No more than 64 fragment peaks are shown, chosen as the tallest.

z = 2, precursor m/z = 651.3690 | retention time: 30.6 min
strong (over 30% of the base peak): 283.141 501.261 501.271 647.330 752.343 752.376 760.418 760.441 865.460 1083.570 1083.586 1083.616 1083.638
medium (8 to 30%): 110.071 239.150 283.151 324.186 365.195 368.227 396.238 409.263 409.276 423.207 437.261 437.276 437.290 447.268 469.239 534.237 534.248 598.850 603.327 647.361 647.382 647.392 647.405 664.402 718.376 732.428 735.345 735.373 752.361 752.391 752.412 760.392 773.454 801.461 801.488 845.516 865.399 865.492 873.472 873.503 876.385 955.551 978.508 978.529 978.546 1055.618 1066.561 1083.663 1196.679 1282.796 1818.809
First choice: (pyro)-QVIILNHPGQIS
Confidence: 99%
Calculated mass: 1300.7139 Da
Error: +7.3 ppm
Share of listed intensity explained: 35%
Observed mass: 1300.723 Da
Ion assignments: 501.27: y5, 752.38: y7 +NH, 865.46: y8 +L, 978.53: y9 +I, 324.19: b3 +(pyro)-QVI, 437.28: b4 +I, 664.40: b6 +LN, 801.46: b7 +H, 955.55: b9 +PG, 1083.59: b10 +Q, 1196.68: b11 +I, 598.85: b11(2+), 735.35: y7-NH3, 647.38: b6-NH3, 1066.56: b10-NH3, 409.28: a4, 283.14: PGQ internal, 365.20: LNH internal, 110.07: immonium H

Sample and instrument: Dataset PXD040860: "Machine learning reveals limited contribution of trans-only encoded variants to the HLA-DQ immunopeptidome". The biological material was derived from Homo sapiens. HLA-DQ affinity purification with SPVL3 antibody from cell pellets, acid elution, offline C18 RP-HPLC fractionation at pH 2 (2-min fractions), with iRT peptides added; nanoLC C18 gradient, TripleTOF 5600, positive mode IDA with CID. The sample: run type: fraction series; strain: IHW09063; material: HLA-homozygous B lymphoblastoid cells; medium: RPMI with 15% fetal bovine serum and sodium pyruvate; extract: HLA-DQ-bound peptides (SPVL3 antibody affinity eluate); fraction: RP-HPLC fraction 22. No protease step here; the peptides were measured undigested. Instrument for these spectra: TripleTOF 5600.